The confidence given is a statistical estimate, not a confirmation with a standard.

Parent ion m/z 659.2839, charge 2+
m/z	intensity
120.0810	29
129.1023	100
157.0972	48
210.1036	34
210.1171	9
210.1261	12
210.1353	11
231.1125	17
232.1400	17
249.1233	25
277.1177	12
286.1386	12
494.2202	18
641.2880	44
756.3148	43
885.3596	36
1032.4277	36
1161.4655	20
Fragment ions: 232.1400 [y2 +GR], 494.2202 [y4 +C(mmts)L], 641.2880 [y5 +F], 756.3148 [y6 +D], 885.3596 [y7 +E], 1032.4277 [y8 +F], 1161.4655 [y9 +E], 157.0972 [b2 +GV], 286.1386 [b3 +E], 129.1023 [a2], 249.1233 [internal-EF-CO], 277.1177 [internal-EF], 120.0810 [F immonium]
Assignment: GVEFEDFC(mmts)LGR (prob. 99%)
Modified residues: methylthio (MMTS) blocking on C8
Molecular formula: C57H84N14O18S2
Calculated monoisotopic mass: 1316.5529 Da
Protein: ATP-dependent RNA helicase cgh-1 (cgh-1, Q95YF3)
Location: 42-52
Neutral mass: 1316.553 Da

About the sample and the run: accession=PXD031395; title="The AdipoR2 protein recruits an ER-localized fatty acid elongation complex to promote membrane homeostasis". The study covers Caenorhabditis elegans and Homo sapiens. The sample: material: whole worms; extract: anti-HA immunoprecipitate; method: Q Exactive HF, HCD. Cleavage enzyme: trypsin. Frag. method: HCD.